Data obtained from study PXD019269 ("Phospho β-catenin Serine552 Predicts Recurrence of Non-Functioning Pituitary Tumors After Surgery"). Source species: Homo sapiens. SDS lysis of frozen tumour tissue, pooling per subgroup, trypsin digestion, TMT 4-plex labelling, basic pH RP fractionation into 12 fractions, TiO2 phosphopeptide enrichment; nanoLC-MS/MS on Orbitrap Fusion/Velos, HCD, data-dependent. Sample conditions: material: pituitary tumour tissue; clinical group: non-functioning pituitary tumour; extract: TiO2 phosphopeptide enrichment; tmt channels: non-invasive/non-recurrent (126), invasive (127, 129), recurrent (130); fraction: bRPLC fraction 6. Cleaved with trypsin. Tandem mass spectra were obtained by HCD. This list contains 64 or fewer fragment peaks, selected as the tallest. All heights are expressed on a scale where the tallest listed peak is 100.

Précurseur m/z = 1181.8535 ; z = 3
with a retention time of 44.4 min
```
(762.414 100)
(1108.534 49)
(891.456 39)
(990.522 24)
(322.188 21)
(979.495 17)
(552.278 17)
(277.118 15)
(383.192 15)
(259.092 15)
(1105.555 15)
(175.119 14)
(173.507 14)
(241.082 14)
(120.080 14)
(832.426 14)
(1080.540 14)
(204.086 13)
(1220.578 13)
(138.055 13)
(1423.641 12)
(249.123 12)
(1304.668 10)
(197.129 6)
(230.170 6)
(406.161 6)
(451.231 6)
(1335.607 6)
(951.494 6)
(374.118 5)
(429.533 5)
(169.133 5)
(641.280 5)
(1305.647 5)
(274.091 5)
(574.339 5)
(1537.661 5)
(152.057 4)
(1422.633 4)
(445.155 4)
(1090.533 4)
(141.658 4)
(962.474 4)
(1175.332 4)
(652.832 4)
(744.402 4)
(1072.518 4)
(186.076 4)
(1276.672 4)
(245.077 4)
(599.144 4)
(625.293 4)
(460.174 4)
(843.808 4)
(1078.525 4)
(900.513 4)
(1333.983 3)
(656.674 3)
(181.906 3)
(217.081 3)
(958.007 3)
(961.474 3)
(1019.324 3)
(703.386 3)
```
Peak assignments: 175.119 (y(1)), 322.188 (y(2)), 451.231 (y(3)), 552.278 (y(4)), 762.414 (y(6)), 891.456 (y(7)), 990.522 (y(8)), 1105.555 (y(9)), 1220.578 (y(10)), 1335.607 (y(11)), 1422.633 (y(12)), 1537.661 (y(13)), 277.118 (b(2)), 406.161 (b(3)), 979.495 (b(6)), 1108.534 (b(7)), 1304.668 (b(9)), 652.832 (b(9)++), 744.402 (y(6)-H2O), 961.474 (b(6)-H2O), 962.474 (b(6)-NH3), 1090.533 (b(7)-H2O), 249.123 (a(2)), 951.494 (a(6)), 1080.540 (a(7)), 169.133 (int(PV-CO)), 197.129 (int(PV)), 217.081 (int(ES)), 241.082 (int(EE-H2O)), 245.077 (int(DE)), 259.092 (int(EE)), 374.118 (int(DEE)), 383.192 (int(PVAD)), 445.155 (int(ADEE)), 574.339 (int(ESK[TMT6plex])), 641.280 (int(PVADEE)), 703.386 (int(EESK[TMT6plex])), 120.080 (immonium F), 230.170 (whole tag)
Top candidate: FEEESK[TMT6plex]EPVADEEEEDSDDDVEPITEFR
Probability: 0.99
Chemical formula: C147[13C]4H224N33[15N]O64; Calculated mass: 3542.5423 Da; Protein match: Methylosome subunit pICln (CLNS1A, P54105); Protein's organism: Homo sapiens